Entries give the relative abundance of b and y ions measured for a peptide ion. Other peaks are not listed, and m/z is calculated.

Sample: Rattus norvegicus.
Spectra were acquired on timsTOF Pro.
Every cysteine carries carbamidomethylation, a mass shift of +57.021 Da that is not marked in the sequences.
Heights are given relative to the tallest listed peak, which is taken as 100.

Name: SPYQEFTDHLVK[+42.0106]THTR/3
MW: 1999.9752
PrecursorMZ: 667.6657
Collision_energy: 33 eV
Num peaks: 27
348.155 29 b_3
413.226 18 y_3
448.769 17 y_7++
476.214 38 b_4
514.273 29 y_4
517.299 28 y_8++
553.233 26 b_9++
574.812 37 y_9++
605.257 45 b_5
609.775 27 b_10++
625.336 24 y_10++
659.309 9 b_11++
684.379 9 y_5
698.870 59 y_11++
744.362 8 b_12++
752.325 15 b_6
763.392 40 y_12++
783.447 100 y_6
794.886 24 b_13++
827.421 65 y_13++
896.531 36 y_7
908.952 70 y_14++
957.479 17 y_15++
968.400 8 b_8
1033.590 15 y_8
1105.458 28 b_9
1148.617 7 y_9

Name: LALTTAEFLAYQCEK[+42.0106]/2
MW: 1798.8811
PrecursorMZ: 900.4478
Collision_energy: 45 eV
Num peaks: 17
318.166 30 y_2
399.260 49 b_4
478.197 100 y_3
500.308 23 b_5
571.345 16 b_6
606.255 50 y_4
700.388 23 b_7
769.319 77 y_5
840.356 49 y_6
847.456 54 b_8
953.440 19 y_7
960.540 26 b_9
1031.577 24 b_10
1100.508 3 y_8
1194.641 7 b_11
1229.551 17 y_9
1300.588 4 y_10

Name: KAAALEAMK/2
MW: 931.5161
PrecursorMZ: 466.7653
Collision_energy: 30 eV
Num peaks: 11
278.153 31 y_2
349.190 68 y_3
455.298 25 b_5
478.233 14 y_4
584.340 44 b_6
591.317 27 y_5
655.377 11 b_7
662.354 19 y_6
733.391 42 y_7
786.418 17 b_8
804.428 100 y_8

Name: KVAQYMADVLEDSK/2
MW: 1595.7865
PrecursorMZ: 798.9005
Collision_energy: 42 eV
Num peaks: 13
478.214 100 y_4
590.330 72 b_5
591.298 33 y_5
690.367 39 y_6
721.370 84 b_6
792.407 47 b_7
876.431 20 y_8
907.434 59 b_8
1006.503 35 b_9
1007.471 62 y_9
1119.587 59 b_10
1170.535 8 y_10
1363.656 48 b_12

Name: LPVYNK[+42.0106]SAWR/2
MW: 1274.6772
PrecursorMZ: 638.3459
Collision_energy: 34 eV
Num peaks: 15
310.213 44 b_3
361.198 50 y_2
432.235 79 y_3
473.276 63 b_4
519.267 98 y_4
587.319 48 b_5
689.373 89 y_5
757.424 32 b_6
803.416 86 y_6
844.456 63 b_7
915.493 48 b_8
966.479 100 y_7
1065.548 64 y_8
1101.573 43 b_9
1162.600 34 y_9

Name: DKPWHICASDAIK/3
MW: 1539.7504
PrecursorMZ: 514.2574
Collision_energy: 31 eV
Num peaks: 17
331.234 34 y_3
439.226 37 y_8++
507.755 39 y_9++
527.261 29 b_4
533.293 67 y_5
548.256 50 b_9++
600.795 45 y_10++
604.330 44 y_6
605.769 54 b_10++
641.288 57 b_11++
649.322 100 y_11++
664.320 36 b_5
764.361 48 y_7
877.445 38 y_8
1014.504 5 y_9
1210.531 8 b_10
1281.568 14 b_11

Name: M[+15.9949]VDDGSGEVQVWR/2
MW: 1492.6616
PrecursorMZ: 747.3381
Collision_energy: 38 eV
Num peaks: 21
247.111 77 b_2
361.198 58 y_2
362.138 52 b_3
460.267 41 y_3
477.165 68 b_4
534.186 45 b_5
588.325 36 y_4
621.218 40 b_6
678.240 63 b_7
687.394 53 y_5
807.283 17 b_8
816.436 8 y_6
873.458 74 y_7
906.351 48 b_9
960.490 58 y_8
1017.511 43 y_9
1034.410 29 b_10
1132.538 27 y_10
1133.478 31 b_11
1247.565 100 y_11
1346.634 17 y_12

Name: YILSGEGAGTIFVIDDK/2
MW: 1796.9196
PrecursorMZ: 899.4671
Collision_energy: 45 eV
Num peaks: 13
277.155 85 b_2
390.239 100 b_3
490.251 67 y_4
534.292 31 b_5
589.319 90 y_5
663.335 41 b_6
720.356 81 b_7
791.393 27 b_8
950.519 52 y_8
1007.541 39 y_9
1078.578 57 y_10
1321.663 37 y_13
1408.695 38 y_14

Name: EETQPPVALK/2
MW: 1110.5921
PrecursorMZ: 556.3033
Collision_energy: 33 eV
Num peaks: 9
259.092 18 b_2
260.197 26 y_2
331.234 15 y_3
488.199 16 b_4
527.355 29 y_5
624.408 100 y_6
752.466 26 y_7
853.514 10 y_8
965.494 14 b_9

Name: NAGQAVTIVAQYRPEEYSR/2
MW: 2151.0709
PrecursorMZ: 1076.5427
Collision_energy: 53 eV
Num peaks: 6
442.204 73 b_5
541.273 100 b_6
554.257 66 y_4
780.352 44 y_6
1227.575 12 y_9
1510.765 23 y_12

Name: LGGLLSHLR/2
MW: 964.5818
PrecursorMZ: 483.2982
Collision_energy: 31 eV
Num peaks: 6
228.134 29 b_3
512.294 100 y_4
625.378 56 y_5
738.462 13 y_6
795.484 32 y_7
852.505 31 y_8

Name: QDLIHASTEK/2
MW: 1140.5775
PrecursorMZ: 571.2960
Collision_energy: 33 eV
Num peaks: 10
357.177 77 b_3
464.235 66 y_4
470.261 82 b_4
535.272 88 y_5
607.320 55 b_5
672.331 100 y_6
765.389 59 b_7
785.415 45 y_7
898.499 47 y_8
1013.526 23 y_9